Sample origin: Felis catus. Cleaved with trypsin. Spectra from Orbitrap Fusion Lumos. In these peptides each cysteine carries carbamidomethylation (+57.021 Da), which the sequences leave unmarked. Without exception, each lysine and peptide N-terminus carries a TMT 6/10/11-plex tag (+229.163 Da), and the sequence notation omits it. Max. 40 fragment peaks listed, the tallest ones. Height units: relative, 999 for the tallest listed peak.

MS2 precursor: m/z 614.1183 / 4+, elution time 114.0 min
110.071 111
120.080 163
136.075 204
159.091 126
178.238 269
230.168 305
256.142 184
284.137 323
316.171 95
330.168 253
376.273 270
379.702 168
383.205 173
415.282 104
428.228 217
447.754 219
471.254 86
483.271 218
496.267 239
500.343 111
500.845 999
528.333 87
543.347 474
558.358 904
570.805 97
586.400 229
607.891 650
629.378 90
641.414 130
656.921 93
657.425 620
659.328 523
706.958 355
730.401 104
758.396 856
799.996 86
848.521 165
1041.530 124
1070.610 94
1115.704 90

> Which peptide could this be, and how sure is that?
  HEYVPWVVVN[+0.9840]GKPLK | 99%

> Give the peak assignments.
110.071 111 imm(H)
120.080 163 ?
136.075 204 imm(Y)
159.091 126 imm(W)
178.238 269 ?
230.168 305 whole tag
256.142 184 internal PW-CO
284.137 323 internal PW
316.171 95 ?
330.168 253 b(3)++
376.273 270 y(1)
379.702 168 b(4)++
383.205 173 internal VPW
415.282 104 internal GK
428.228 217 b(5)++
447.754 219 ?
471.254 86 ?
483.271 218 ?
496.267 239 b(2)
500.343 111 ?
500.845 999 y(5)++
528.333 87 ?
543.347 474 ?
558.358 904 y(6)++
570.805 97 b(7)++
586.400 229 ?
607.891 650 y(7)++
629.378 90 internal VN[+0.9840]GK
641.414 130 ?
656.921 93 ?
657.425 620 y(8)++
659.328 523 b(3)
706.958 355 y(9)++
730.401 104 a(4)
758.396 856 b(4)
799.996 86 y(10)++
848.521 165 y(11)++
1041.530 124 b(6)
1070.610 94 ?
1115.704 90 y(6)

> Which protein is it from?
Gamma-interferon-inducible lysosomal thiol reductase (IFI30, A0ABI8AEH2), residues 200 to 214.